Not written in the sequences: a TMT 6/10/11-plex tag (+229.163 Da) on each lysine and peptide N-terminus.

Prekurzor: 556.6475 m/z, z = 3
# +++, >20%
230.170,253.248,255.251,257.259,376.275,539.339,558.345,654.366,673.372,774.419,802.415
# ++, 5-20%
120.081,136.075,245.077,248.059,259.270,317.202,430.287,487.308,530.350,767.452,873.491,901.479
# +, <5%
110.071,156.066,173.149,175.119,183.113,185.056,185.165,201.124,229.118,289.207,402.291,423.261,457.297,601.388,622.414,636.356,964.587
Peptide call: SLGADEVLDYK, 75%; else SLGADEVIDYK, 20%
Leucine and isoleucine cannot be told apart here.
Matched peaks (best match): 136.075 imm(Y), 201.124 int. EV-CO, 229.118 int. EV, 230.170 tag ion, 245.077 int. DE, 289.207 a1+, 317.202 b1+, 376.275 y1+, 402.291 a2+, 430.287 b2+, 487.308 b3+, 530.350 a4+, 539.339 y2+, 558.345 b4+, 636.356 y3-H2O+, 654.366 y3+, 673.372 b5+, 767.452 y4+, 774.419 a6+, 802.415 b6+, 873.491 a7+, 901.479 b7+

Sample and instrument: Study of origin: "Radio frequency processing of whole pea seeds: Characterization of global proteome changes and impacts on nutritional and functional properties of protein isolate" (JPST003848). organism=Lathyrus oleraceus subsp. oleraceus. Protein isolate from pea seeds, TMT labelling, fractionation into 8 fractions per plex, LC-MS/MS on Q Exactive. Proteins were proteolysed with trypsin. Mass spectrometer: Q Exactive.